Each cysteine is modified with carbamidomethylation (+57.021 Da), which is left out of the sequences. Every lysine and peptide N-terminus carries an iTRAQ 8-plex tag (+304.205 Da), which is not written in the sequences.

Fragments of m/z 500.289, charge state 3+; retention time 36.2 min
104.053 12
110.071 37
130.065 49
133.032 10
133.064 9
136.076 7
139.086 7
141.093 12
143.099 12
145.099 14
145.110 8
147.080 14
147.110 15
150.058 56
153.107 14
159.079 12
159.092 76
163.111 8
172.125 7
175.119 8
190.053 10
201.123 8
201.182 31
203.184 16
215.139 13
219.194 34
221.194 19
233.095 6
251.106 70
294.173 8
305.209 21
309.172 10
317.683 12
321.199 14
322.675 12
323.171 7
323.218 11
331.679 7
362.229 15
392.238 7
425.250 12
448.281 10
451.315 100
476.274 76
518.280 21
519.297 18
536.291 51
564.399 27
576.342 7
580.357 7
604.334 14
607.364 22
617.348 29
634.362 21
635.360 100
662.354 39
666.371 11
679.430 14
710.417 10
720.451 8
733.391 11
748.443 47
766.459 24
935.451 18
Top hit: GNWASDLK
ID confidence: very strong
Chemical formula: C53[13C]14H107N17[15N]2O19; Calculated monoisotopic mass: 1497.8401 Da; Intensity explained: 35%; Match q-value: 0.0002; Measured neutral mass: 1497.845 Da; Order not shown by the fragments: none
Peak assignments: y1 at 451.315; W immonium at 159.092; b2 at 476.274; y4-H2O at 748.443; b3 at 662.354; y2 at 564.399; y4 at 766.459; a3 at 634.362; tag ion at 305.209; b6 at 935.451; b1 at 362.229; y3 at 679.430; b4 at 733.391; a2 at 448.281

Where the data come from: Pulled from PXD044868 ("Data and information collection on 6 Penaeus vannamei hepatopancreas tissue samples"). The sample was taken from Penaeus vannamei. Recorded for this sample: material: hepatopancreas; treatment: white spot syndrome virus infection; time: 12 h post infection. Digestion of the proteins employed trypsin. MS/MS acquired on Q Exactive HF.